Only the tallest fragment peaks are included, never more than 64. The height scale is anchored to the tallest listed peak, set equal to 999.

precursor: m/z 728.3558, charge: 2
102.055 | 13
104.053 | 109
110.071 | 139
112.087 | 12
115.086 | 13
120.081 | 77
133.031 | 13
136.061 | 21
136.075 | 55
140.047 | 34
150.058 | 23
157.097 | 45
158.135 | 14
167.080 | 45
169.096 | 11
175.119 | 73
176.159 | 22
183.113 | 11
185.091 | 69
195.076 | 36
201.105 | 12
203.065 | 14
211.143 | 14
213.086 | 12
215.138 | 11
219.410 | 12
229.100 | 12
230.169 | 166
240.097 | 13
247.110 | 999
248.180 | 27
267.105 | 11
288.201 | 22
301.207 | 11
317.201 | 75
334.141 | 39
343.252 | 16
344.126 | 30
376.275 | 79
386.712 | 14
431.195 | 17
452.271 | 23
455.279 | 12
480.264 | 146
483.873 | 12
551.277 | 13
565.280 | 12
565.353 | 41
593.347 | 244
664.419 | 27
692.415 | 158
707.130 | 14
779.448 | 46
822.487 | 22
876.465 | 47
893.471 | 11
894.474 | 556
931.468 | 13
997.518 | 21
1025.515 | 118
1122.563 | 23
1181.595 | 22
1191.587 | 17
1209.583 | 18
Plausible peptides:
* [TMT6plex]-SYIVSDMPSPM	high, 99%
PTMs: a TMT 6/10/11-plex tag on the N-terminus
Formula: C61[13C]4H103N12[15N]O20S2
Theoretical neutral mass: 1454.6988 Da
Mass error: -1.2 ppm
Share of listed intensity explained: 78%
Bonds covered: 10 of 10
Source protein: JmjC domain-containing protein (NEMVEDRAFT_v1g172835, A7SPF6)
Position in protein: 132-142
Taxon: Nematostella vectensis
Peptide ends: one end was not made by the enzyme
Identified fragments:
- Imm-M, 104.05
- Imm-Y, 136.08
- y(1), 150.06
- int PS-CO, 157.10
- int PS-H2O, 167.08
- int PS, 185.09
- int SD, 203.07
- y(2)-H2O, 229.10
- cleaved tag, 230.17
- y(2), 247.11
- b(1), 317.20
- y(3), 334.14
- int DMP, 344.13
- y(4), 431.20
- a(2), 452.27
- b(2), 480.26
- a(3), 565.35
- b(3), 593.35
- a(4), 664.42
- b(4), 692.42
- b(5), 779.45
- b(6)-H2O, 876.47
- b(6), 894.47
- a(7), 997.52
- b(7), 1025.52
- b(8), 1122.56
- b(9)-H2O, 1191.59

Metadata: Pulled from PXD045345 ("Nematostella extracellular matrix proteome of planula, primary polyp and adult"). Species: Nematostella vectensis. Peptides were generated by digestion with trypsin. Instrument: Q Exactive.